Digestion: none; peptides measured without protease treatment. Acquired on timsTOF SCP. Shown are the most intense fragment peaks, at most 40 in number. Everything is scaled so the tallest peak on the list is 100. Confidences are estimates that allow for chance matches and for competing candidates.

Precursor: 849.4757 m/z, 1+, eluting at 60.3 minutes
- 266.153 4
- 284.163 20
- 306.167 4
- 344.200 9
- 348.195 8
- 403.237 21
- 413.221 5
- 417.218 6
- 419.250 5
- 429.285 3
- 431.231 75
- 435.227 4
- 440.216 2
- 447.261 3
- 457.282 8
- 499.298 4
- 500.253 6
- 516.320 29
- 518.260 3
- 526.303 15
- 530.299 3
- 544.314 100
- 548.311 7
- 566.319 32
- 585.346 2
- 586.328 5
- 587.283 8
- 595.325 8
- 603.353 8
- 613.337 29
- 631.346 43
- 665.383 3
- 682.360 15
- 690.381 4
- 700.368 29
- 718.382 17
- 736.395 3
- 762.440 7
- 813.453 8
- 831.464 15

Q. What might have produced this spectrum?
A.
- SPVFLSSL, 99%

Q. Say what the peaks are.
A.
y(3): 306.167
y(4): 419.250
y(5): 566.319
y(6): 665.383
y(7): 762.440
b(3): 284.163
b(4): 431.231
b(5): 544.314
b(6): 631.346
b(7): 718.382
y(5)-H2O: 548.311
b(4)-H2O: 413.221
b(5)-H2O: 526.303
b(6)-H2O: 613.337
b(7)-H2O: 700.368
a(4): 403.237
a(5): 516.320
a(6): 603.353
a(7): 690.381
prec-H2O: 831.464
int(PVF): 344.200
int(FLS): 348.195
int(FLSS): 435.227
int(VFLS): 447.261
int(PVFL): 457.282

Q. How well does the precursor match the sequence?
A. The deviation from the calculated m/z of 849.4716 is +4.8 ppm.